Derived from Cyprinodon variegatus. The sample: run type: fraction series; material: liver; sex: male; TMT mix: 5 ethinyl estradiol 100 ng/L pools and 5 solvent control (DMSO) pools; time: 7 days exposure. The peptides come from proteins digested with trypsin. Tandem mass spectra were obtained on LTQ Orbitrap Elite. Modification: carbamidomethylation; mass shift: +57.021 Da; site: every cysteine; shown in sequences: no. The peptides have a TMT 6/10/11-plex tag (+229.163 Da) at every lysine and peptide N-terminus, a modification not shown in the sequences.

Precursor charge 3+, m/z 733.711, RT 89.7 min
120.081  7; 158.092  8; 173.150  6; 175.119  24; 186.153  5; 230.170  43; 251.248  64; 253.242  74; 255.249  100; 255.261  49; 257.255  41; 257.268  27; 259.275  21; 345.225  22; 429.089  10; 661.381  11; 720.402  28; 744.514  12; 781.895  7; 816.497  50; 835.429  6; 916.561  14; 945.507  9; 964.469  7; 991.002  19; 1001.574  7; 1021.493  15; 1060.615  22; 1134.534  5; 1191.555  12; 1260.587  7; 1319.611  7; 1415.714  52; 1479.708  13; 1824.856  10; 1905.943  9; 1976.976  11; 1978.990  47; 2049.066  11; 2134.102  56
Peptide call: NKDQGSM(ox)EDFVEGLR
Reliability: 0.99
Other contenders: n/a
Share of listed intensity explained: 31%
Precursor neutral mass: 2198.111 Da
Order taken from the database: N1-D3, Q4-G5, S6-M7, F10-E12, G13-L14
Peaks accounted for:
120.081 F immonium
158.092 y(1)-17
175.119 y(1)
230.170 tag ion
345.225 y(3)
720.402 y(6)
816.497 b(3)
835.429 y(7)
964.469 y(8)
1001.574 b(5)
1134.534 y(10)-64
1191.555 y(11)-64
1319.611 y(12)-64
1415.714 b(9)-64
1479.708 b(9)